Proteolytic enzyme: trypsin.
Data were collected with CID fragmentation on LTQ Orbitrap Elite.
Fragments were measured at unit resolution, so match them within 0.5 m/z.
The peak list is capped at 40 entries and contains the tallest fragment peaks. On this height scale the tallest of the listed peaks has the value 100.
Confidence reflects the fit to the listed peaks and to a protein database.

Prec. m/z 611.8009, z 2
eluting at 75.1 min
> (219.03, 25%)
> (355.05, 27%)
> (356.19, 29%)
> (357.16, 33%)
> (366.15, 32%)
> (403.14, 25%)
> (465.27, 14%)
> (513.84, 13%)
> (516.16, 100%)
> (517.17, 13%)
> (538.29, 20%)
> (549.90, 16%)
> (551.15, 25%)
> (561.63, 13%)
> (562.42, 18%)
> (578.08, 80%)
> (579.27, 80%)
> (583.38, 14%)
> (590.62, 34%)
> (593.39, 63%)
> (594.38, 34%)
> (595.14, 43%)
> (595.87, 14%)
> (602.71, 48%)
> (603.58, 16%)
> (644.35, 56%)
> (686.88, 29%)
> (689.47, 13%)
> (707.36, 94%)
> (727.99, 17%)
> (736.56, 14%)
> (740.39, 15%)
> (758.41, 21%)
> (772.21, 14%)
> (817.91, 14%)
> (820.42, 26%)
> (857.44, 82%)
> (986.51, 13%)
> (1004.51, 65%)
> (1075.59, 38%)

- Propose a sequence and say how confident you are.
  #1 DSSLIQNVFAE, probability 99%

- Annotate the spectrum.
  219.03 y2 | 366.15 y3 | 465.27 y4 | 579.27 y5 | 707.36 y6 | 820.42 y7 | 403.14 b4 | 516.16 b5 | 644.35 b6 | 758.41 b7 | 857.44 b8 | 1004.51 b9 | 1075.59 b10 | 740.39 b7-H2O | 986.51 b9-H2O | 602.71 precursor-H2O^2 | 517.17 b5 isotope

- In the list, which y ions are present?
  y2, y3, y4, y5, y6 and y7.

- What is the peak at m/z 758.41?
  m/z 758.41 is due to b7, that is, the first 7 residues (DSSLIQN), charge 1+.